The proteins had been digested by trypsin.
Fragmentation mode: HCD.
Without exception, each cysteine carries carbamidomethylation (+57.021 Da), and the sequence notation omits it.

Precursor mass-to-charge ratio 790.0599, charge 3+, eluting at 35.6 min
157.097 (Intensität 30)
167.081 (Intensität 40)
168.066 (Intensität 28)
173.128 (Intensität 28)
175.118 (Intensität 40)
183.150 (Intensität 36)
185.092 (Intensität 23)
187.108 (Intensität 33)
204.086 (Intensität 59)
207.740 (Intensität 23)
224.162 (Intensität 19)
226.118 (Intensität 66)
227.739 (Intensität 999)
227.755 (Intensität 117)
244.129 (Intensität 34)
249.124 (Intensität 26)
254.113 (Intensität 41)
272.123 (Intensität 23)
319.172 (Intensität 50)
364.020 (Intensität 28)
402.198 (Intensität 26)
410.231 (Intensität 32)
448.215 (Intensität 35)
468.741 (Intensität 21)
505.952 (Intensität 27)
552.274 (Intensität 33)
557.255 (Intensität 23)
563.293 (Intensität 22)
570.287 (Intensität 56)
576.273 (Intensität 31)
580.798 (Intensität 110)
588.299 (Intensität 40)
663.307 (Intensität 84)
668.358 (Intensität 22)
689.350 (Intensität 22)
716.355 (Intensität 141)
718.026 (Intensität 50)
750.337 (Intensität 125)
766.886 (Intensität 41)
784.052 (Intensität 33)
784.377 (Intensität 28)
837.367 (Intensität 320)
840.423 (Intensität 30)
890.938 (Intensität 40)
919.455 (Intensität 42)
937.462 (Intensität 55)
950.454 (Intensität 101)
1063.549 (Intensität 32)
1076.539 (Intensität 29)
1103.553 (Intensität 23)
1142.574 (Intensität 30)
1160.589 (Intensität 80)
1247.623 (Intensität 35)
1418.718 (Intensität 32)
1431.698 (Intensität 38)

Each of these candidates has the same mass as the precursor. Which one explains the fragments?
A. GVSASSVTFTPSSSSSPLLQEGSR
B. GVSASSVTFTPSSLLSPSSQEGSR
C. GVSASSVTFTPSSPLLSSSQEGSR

Chosen: C (GVSASSVTFTPSSPLLSSSQEGSR). In terms of matched b and y ions, the counts are 18 for A, 20 for B and 23 for C.

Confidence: 99%
Assignments:
b2+: 157.10
internal PS-H2O: 167.08
y1+: 175.12
internal PS: 185.09
internal VS: 187.11
b3-H2O+: 226.12
b3+: 244.13
internal TF: 249.12
internal PSS-H2O: 254.11
internal PSS: 272.12
y3+: 319.17
b5+: 402.20
y4+: 448.22
b7-H2O+: 570.29
y5+: 576.27
y11++: 580.80
b7+: 588.30
y6+: 663.31
b8+: 689.35
y14++: 716.36
y7+: 750.34
y15++: 766.89
prec-H2O+++: 784.05
prec-NH3+++: 784.38
y8+: 837.37
y16++: 840.42
y17++: 890.94
b10-H2O+: 919.46
b10+: 937.46
y9+: 950.45
y11-H2O+: 1142.57
y11+: 1160.59
y12+: 1247.62
b15+: 1418.72
y14+: 1431.70